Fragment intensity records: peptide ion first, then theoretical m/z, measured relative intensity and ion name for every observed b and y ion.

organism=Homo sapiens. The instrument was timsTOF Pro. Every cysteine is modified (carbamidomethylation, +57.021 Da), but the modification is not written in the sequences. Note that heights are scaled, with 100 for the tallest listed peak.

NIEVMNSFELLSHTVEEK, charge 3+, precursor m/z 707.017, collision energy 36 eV
228.134 35 b2
276.155 71 y2
357.177 68 b3
405.198 82 y3
504.266 57 y4
605.314 45 y5
701.329 93 b6
709.862 86 y12++
742.373 45 y6
757.869 46 b13++
766.883 92 y13++
829.405 69 y7
832.403 100 y14++
881.938 94 y15++
942.489 35 y8
946.459 52 y16++
1055.573 48 y9
1184.616 31 y10
1331.684 49 y11
1418.716 17 y12

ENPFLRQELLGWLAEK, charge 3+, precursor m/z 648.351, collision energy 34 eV
347.193 59 y3
443.233 51 b7++
460.277 41 y4
620.838 55 b10++
646.356 6 y5
703.377 95 y6
728.420 48 y12++
801.954 56 y13++
816.461 39 y7
850.480 100 y14++
929.545 34 y8
1186.647 5 y10

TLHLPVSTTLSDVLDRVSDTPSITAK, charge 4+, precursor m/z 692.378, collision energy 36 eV
233.145 18 b4++
319.198 65 y3
352.198 41 b3
465.282 35 b4
519.314 44 y5
562.335 46 b5
616.366 42 y6
645.338 71 y12++
661.403 37 b6
701.880 60 y13++
717.414 28 y7
748.435 43 b7
751.415 58 y14++
808.928 42 y15++
832.441 51 y8
849.483 49 b8
852.444 100 y16++
874.981 63 b16++
908.986 45 y17++
919.473 36 y9
924.515 21 b17++
950.531 41 b9
959.510 38 y18++
1018.542 5 y10
1150.647 5 b11
1224.653 5 b23++

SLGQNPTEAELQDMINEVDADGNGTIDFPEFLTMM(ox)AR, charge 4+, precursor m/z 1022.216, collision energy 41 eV
393.191 51 y3
524.232 60 y4
556.267 100 y9++
625.280 76 y5
698.347 66 b7
898.427 49 b9
1140.553 28 b11
1173.025 84 y21++

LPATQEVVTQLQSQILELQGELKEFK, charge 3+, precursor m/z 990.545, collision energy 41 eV
511.287 66 b5
739.398 56 b7
838.467 57 b8
939.515 75 b9
952.030 100 y16++
978.525 57 y8
1067.573 60 b10
1220.652 33 y10
1380.245 51 y24++
1636.891 15 b15

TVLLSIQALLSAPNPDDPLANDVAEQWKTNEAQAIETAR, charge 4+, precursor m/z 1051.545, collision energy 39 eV
314.207 91 b3
427.292 37 b4
514.324 48 b5
627.408 81 b6
826.503 36 b8
923.458 99 y16++
939.587 61 b9
1052.671 62 b10
1087.527 69 y19++
1139.703 37 b11
1497.215 100 y27++
1517.771 68 y13
1576.250 57 y29++

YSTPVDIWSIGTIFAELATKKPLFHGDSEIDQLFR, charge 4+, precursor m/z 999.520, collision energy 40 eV
352.150 100 b3
1051.555 53 y18++
1108.097 66 y19++
1162.578 60 b10
1172.618 77 y20++

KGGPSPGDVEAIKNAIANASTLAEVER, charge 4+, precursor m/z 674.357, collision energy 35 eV
304.162 37 y2
403.230 65 y3
409.224 31 y7++
427.230 31 b5
532.273 60 y4
581.304 23 b7
603.310 100 y5
675.854 72 b14++
696.331 6 b8
711.373 67 b15++
716.394 55 y6
767.915 57 b16++
795.400 12 b9
803.433 56 b17++
817.441 43 y7
850.471 16 y16++
860.455 48 b18++
895.973 45 b19++
904.473 85 y8
924.442 75 b10
939.489 34 b20++
975.511 36 y9
995.479 35 b11
1089.553 27 y10
1108.563 21 b12